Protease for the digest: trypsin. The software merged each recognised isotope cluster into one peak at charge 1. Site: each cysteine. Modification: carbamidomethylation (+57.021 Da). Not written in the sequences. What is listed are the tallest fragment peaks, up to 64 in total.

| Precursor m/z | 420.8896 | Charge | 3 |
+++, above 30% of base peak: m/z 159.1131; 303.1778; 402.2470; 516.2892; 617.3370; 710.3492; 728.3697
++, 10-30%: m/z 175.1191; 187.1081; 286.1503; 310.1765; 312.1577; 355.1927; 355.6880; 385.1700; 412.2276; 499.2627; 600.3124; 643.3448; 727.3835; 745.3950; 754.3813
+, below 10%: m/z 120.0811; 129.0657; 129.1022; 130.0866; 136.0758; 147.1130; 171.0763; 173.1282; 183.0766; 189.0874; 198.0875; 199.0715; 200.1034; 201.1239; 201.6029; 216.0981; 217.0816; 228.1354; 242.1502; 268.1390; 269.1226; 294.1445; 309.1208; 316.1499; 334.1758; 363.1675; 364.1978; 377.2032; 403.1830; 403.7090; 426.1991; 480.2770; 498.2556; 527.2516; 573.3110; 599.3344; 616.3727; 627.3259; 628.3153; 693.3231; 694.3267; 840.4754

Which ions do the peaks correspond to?
* 175.1191 = y1
* 303.1778 = y2
* 402.2470 = y3
* 516.2892 = y4
* 617.3370 = y5
* 745.3950 = y6
* 187.1081 = b2
* 316.1499 = b3
* 403.1830 = b4
* 286.1503 = y2-NH3
* 499.2627 = y4-NH3
* 600.3124 = y5-NH3
* 727.3835 = y6-H2O
* 728.3697 = y6-NH3
* 364.1978 = y6-H2O²⁺
* 840.4754 = y7-H2O
* 385.1700 = b4-H2O
* 498.2556 = b5-H2O
* 159.1131 = a2
* 173.1282 = internal SL-CO
* 189.0874 = internal ES-CO
* 198.0875 = internal TN-H2O
* 199.0715 = internal ES-H2O
* 201.1239 = internal SL
* 216.0981 = internal TN
* 217.0816 = internal ES
* 228.1354 = internal VQ
* 242.1502 = internal LQ

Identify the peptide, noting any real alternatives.
1. SVESLQTNVQR [99%]